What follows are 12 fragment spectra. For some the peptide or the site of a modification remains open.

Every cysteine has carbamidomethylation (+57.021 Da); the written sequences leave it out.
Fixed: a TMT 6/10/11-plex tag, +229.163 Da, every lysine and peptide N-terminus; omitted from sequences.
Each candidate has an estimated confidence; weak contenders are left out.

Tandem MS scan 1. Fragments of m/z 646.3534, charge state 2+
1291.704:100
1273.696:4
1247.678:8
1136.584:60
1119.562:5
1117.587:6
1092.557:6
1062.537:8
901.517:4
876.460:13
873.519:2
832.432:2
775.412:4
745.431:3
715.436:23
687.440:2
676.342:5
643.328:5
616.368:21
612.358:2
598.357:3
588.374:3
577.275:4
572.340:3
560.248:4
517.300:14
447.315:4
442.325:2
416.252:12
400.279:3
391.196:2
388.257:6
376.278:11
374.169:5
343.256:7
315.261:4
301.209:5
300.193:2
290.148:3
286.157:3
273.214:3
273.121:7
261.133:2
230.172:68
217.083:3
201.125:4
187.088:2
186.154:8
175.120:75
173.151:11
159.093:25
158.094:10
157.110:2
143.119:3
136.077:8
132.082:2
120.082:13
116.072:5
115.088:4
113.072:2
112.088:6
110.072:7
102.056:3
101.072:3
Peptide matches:
* WTVVWTDR	secure
Elemental formula: C58[13C]4H91N14[15N]O15
Observed mass: 1290.692 Da
Residues the ladder does not order: none
Interpreted peaks: imm. R-NH3 at 112.09; y1-H2O at 157.11; y1-NH3 at 158.09; imm. W at 159.09; y1 at 175.12; cleaved tag at 230.17; y2-NH3 at 273.12; y2 at 290.15; internal TVV at 300.19; y3-NH3 at 374.17; a1 at 388.26; y3 at 391.20; b1 at 416.25; b2 at 517.30; y4-NH3 at 560.25; y4 at 577.28; a3 at 588.37; b3-H2O at 598.36; b3 at 616.37; y5 at 676.34; a4 at 687.44; b4 at 715.44; y6 at 775.41; a5 at 873.52; y7 at 876.46; b5 at 901.52; b7 at 1117.59; p at 1291.70

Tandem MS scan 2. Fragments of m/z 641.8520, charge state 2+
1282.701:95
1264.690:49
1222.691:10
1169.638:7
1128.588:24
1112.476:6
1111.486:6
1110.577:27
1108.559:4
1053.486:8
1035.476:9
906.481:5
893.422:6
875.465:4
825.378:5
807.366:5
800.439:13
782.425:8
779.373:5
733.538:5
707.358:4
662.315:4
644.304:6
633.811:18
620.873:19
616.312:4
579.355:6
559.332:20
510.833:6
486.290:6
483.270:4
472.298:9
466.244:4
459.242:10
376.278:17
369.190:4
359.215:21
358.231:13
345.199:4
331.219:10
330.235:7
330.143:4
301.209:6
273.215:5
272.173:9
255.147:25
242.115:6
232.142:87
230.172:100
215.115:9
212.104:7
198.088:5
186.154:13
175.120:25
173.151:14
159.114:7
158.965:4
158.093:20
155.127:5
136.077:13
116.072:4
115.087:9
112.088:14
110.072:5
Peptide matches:
* EISP[Oxidation]QPNPR	favoured
Observed mass: 1281.689 Da
Interpreted peaks: imm. R-NH3 at 112.09; y1-NH3 at 158.09; y1 at 175.12; cleaved tag at 230.17; y2-NH3 at 255.15; y2 at 272.17; a1 at 331.22; b1 at 359.22; y3-NH3 at 369.19; y4-NH3 at 466.24; b2 at 472.30; y4 at 483.27; b3 at 559.33; y6-NH3 at 707.36; b5-H2O at 782.43; b5 at 800.44; y8-H2O at 906.48; p at 1282.70

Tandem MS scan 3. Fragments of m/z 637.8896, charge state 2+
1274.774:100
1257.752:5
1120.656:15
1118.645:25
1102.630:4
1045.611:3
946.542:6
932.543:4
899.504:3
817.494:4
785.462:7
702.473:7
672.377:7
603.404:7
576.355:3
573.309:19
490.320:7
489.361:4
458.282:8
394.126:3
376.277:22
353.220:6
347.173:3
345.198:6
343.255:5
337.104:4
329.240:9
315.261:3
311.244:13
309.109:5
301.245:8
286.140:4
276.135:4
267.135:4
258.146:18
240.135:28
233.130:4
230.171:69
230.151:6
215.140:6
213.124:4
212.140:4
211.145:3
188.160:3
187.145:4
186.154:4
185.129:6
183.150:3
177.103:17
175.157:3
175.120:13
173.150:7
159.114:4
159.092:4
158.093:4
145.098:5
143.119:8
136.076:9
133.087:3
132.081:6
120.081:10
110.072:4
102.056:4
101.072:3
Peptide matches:
* VEDVLNK	secure
Elemental formula: C51[13C]8H101N11[15N]2O17
Species: Cupriavidus necator
Observed mass: 1273.765 Da
Residues the ladder does not order: none
Interpreted peaks: imm. E at 102.06; cleaved tag at 230.17; a1 at 301.25; b1 at 329.24; y1 at 376.28; b2 at 458.28; y2 at 490.32; b3 at 573.31; y3 at 603.40; b4 at 672.38; y4 at 702.47; b5 at 785.46; y5 at 817.49; b6 at 899.50; y6 at 946.54; p at 1274.77

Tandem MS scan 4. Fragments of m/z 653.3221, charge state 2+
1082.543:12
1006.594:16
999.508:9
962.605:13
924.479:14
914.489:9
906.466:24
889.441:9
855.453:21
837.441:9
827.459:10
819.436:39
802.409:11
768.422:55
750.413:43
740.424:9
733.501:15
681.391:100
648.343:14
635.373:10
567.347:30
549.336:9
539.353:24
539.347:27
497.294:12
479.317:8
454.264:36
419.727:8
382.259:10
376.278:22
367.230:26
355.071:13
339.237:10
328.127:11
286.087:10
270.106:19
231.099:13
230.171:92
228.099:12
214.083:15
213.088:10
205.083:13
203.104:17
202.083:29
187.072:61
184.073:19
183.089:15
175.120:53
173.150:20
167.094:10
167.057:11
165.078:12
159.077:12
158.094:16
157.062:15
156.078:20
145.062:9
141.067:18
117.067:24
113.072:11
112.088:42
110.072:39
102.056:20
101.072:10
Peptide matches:
* HSLNSSSGTEG picked at isotope +1	secure
Elemental formula: C49[13C]4H86N15[15N]O22
Species: Cupriavidus necator
Observed mass: 1304.630 Da (M+1 peak)
Residues the ladder does not order: S7-G8, E10-G11
Interpreted peaks: imm. E at 102.06; imm. H at 110.07; y2-H2O at 187.07; y2 at 205.08; cleaved tag at 230.17; a1 at 339.24; b1 at 367.23; b2 at 454.26; a3 at 539.35; b3-H2O at 549.34; b3 at 567.35; b4 at 681.39; a5 at 740.42; b5-H2O at 750.41; b5 at 768.42; a6 at 827.46; b6-H2O at 837.44; b6 at 855.45; b7-H2O at 924.48; b8 at 999.51; b9-H2O at 1082.54

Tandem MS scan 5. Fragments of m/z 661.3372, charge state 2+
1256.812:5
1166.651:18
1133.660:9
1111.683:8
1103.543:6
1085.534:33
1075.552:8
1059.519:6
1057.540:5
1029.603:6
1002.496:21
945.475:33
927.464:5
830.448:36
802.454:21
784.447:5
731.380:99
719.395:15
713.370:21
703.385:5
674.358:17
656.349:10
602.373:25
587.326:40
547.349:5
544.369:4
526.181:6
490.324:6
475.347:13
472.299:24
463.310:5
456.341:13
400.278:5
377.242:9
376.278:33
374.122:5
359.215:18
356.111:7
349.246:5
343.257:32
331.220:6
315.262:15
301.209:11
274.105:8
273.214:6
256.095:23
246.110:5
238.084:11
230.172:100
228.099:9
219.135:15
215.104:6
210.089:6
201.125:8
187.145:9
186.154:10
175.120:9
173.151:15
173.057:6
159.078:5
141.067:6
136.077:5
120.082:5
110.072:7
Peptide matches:
* ELDSGVDGTLS	secure
Elemental formula: C52[13C]4H93N12[15N]O23
Species: Cupriavidus necator
Observed mass: 1320.660 Da
Residues the ladder does not order: L10-S11
Interpreted peaks: internal GT-H2O at 141.07; internal GT at 159.08; internal DG at 173.06; y2-H2O at 201.13; internal VD at 215.10; y2 at 219.14; cleaved tag at 230.17; internal DGT-H2O at 256.10; internal DGT at 274.11; a1 at 331.22; b1 at 359.22; b2 at 472.30; b3 at 587.33; b4-H2O at 656.35; b4 at 674.36; a5 at 703.39; b5-H2O at 713.37; b5 at 731.38; a6 at 802.45; b6 at 830.45; b7-H2O at 927.46; b7 at 945.48; b8 at 1002.50; a9 at 1075.55; b9-H2O at 1085.53; b9 at 1103.54

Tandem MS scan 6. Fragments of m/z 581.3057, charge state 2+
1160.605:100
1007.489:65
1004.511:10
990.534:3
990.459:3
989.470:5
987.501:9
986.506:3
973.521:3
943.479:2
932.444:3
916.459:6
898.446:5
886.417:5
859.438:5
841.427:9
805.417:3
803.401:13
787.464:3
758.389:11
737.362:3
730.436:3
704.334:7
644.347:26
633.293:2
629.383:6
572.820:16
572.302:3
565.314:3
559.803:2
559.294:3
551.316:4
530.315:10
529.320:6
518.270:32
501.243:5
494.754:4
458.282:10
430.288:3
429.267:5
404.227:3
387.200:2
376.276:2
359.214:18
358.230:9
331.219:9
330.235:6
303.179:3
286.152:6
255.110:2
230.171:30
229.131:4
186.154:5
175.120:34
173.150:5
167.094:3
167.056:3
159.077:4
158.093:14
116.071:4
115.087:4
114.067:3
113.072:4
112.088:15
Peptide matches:
* EVADNTGAR	secure
Elemental formula: C44[13C]4H81N14[15N]O18
Species: Cupriavidus necator
Observed mass: 1160.597 Da
Residues the ladder does not order: none
Interpreted peaks: imm. R-NH3 at 112.09; y1-NH3 at 158.09; internal TG at 159.08; y1 at 175.12; y2-NH3 at 229.13; cleaved tag at 230.17; y3-NH3 at 286.15; y3 at 303.18; a1 at 331.22; b1 at 359.21; y4-NH3 at 387.20; y4 at 404.23; a2 at 430.29; b2 at 458.28; y5-NH3 at 501.24; y5 at 518.27; b3 at 529.32; p-H2O 2+ at 572.30; y6 at 633.29; b4 at 644.35; y7 at 704.33; b5 at 758.39; y8 at 803.40; b6-H2O at 841.43; b6 at 859.44; b7-H2O at 898.45; b7 at 916.46; b8 at 987.50

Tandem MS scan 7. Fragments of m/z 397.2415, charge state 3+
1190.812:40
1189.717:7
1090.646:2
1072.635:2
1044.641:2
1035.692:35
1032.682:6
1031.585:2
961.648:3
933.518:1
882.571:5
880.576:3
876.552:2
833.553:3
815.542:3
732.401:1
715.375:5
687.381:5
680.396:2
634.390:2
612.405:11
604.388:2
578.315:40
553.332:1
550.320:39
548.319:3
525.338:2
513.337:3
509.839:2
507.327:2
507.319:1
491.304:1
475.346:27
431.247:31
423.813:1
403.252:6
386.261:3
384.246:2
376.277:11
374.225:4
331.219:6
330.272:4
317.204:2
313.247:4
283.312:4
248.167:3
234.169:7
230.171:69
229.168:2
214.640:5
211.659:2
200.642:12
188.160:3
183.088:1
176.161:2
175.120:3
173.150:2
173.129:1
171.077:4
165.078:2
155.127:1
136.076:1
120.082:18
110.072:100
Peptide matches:
* SGGFHKV	secure
Elemental formula: C49[13C]8H90N12[15N]2O13
Species: Cupriavidus necator
Observed mass: 1188.703 Da
Residues the ladder does not order: none
Interpreted peaks: imm. H at 110.07; imm. F at 120.08; cleaved tag at 230.17; b1 at 317.20; b2 at 374.23; a3 at 403.25; b3 at 431.25; y2 at 475.35; a4 at 550.32; b4 at 578.32; y3 at 612.41; a5 at 687.38; b5 at 715.38; a6 at 1044.64; b6 at 1072.64; p at 1189.72

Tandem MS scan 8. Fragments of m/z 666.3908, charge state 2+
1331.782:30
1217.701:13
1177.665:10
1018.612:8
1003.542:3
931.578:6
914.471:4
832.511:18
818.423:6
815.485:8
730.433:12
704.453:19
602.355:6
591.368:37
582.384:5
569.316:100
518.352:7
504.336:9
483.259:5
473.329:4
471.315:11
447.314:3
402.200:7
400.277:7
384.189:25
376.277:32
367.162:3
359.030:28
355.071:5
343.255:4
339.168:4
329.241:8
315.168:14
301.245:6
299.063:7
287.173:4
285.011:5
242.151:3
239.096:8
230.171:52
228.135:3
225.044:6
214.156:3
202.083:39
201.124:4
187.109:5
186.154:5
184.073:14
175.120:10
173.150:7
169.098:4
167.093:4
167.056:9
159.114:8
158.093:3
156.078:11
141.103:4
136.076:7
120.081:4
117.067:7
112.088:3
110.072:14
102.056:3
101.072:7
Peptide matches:
* VAAMPDAAK	probable
Elemental formula: C53[13C]8H104N12[15N]2O16S
Species: Cupriavidus necator
Observed mass: 1330.767 Da
Residues the ladder does not order: P5-D6
Interpreted peaks: cleaved tag at 230.17; a1 at 301.25; b1 at 329.24; y1 at 376.28; b2 at 400.28; y2 at 447.31; b3 at 471.32; y3 at 518.35; b4 at 602.36; y5 at 730.43; y8 at 1003.54; p at 1331.78

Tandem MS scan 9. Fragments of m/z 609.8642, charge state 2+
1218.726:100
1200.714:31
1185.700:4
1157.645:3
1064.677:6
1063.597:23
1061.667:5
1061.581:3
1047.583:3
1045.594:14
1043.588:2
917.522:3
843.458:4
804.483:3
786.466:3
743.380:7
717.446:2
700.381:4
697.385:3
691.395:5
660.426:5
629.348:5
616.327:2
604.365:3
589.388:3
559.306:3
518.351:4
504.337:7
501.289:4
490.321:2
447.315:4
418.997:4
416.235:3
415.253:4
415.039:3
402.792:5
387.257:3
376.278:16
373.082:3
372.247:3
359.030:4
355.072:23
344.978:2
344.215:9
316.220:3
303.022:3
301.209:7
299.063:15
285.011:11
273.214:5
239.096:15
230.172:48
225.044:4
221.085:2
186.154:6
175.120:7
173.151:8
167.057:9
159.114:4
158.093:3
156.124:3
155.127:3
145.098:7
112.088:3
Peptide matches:
* AAEQAAAK picked at isotope +1	probable
Elemental formula: C47[13C]8H94N12[15N]2O16
Observed mass: 1217.714 Da (M+1 peak)
Residues the ladder does not order: none
Interpreted peaks: cleaved tag at 230.17; a1 at 273.21; b1 at 301.21; b2 at 372.25; y1 at 376.28; y2 at 447.32; b3 at 501.29; y3 at 518.35; y4 at 589.39; b4 at 629.35; b5 at 700.38; y5 at 717.45; y7 at 917.52

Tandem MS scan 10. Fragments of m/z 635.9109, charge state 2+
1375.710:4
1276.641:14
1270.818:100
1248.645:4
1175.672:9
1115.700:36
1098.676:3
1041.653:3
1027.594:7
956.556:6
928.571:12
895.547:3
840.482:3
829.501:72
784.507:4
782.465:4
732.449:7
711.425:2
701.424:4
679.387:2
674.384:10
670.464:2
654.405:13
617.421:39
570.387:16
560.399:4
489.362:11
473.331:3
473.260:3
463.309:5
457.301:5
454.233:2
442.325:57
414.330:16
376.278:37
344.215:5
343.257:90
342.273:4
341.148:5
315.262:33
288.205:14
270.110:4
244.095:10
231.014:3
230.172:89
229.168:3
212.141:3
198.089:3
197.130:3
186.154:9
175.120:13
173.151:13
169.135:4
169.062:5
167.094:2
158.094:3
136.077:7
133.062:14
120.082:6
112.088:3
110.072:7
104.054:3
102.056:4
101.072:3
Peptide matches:
* LVPDGALK	secure
Elemental formula: C53[13C]8H105N11[15N]2O15
Species: Cupriavidus necator
Observed mass: 1269.807 Da
Residues the ladder does not order: none
Interpreted peaks: internal VP-CO at 169.14; internal VP at 197.13; cleaved tag at 230.17; internal DGA at 244.10; internal PDG at 270.11; a1 at 315.26; internal PDGA at 341.15; b1 at 343.26; y1 at 376.28; a2 at 414.33; b2 at 442.33; internal PDGAL at 454.23; y2 at 489.36; y3 at 560.40; y4 at 617.42; b4 at 654.41; b5 at 711.43; y5 at 732.45; b6 at 782.47; y6 at 829.50; b7 at 895.55; y7 at 928.57; p at 1270.82

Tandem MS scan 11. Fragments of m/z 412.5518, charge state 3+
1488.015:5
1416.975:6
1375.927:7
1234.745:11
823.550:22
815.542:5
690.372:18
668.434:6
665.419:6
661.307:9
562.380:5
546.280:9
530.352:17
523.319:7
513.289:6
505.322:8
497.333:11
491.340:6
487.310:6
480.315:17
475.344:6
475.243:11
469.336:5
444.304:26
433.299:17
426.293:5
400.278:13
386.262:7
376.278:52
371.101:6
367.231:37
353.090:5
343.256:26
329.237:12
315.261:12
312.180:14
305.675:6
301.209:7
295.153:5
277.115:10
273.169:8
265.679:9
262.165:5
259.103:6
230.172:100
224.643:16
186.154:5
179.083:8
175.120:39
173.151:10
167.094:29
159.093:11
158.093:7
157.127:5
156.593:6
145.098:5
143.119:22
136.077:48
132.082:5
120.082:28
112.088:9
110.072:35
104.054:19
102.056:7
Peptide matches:
* ITMDAYHR	secure
Elemental formula: C51[13C]4H87N14[15N]O15S
Species: Cupriavidus necator
Observed mass: 1234.634 Da
Residues the ladder does not order: none
Interpreted peaks: imm. M at 104.05; imm. H at 110.07; imm. R-NH3 at 112.09; imm. Y at 136.08; y2 2+ at 156.59; y1-NH3 at 158.09; y1 at 175.12; cleaved tag at 230.17; y2-NH3 at 295.15; y2 at 312.18; a1 at 315.26; b1 at 343.26; b2-H2O at 426.29; b2 at 444.30; y3 at 475.24; y4 at 546.28; y5 at 661.31; b4 at 690.37

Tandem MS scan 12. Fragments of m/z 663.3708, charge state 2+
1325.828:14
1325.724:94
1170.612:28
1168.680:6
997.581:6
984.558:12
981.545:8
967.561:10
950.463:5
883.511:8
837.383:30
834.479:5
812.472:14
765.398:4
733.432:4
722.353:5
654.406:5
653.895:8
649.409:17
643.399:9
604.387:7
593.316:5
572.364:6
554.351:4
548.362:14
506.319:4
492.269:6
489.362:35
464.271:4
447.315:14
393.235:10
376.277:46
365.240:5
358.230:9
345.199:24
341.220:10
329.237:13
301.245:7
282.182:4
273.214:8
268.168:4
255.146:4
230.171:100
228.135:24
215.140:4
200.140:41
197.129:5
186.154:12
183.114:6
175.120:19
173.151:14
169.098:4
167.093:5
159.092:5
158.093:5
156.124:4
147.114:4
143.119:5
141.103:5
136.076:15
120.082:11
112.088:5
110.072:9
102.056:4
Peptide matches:
* DFTEDLK	secure
Elemental formula: C54[13C]8H98N10[15N]2O19
Species: Cupriavidus necator
Observed mass: 1324.727 Da
Residues the ladder does not order: none
Interpreted peaks: imm. E at 102.06; imm. F at 120.08; cleaved tag at 230.17; b1 at 345.20; y1 at 376.28; a2 at 464.27; y2 at 489.36; b2 at 492.27; b3 at 593.32; y3 at 604.39; b4 at 722.35; y4 at 733.43; y5 at 834.48; b5 at 837.38; b6 at 950.46; y6 at 981.55

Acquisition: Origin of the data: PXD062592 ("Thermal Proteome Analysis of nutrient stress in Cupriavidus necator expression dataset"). This sample is of Cupriavidus necator H16 origin. Digestion: trypsin. The instrument was Q Exactive. Fragment m/z values are singly charged equivalents where a charge could be assigned, and as recorded otherwise.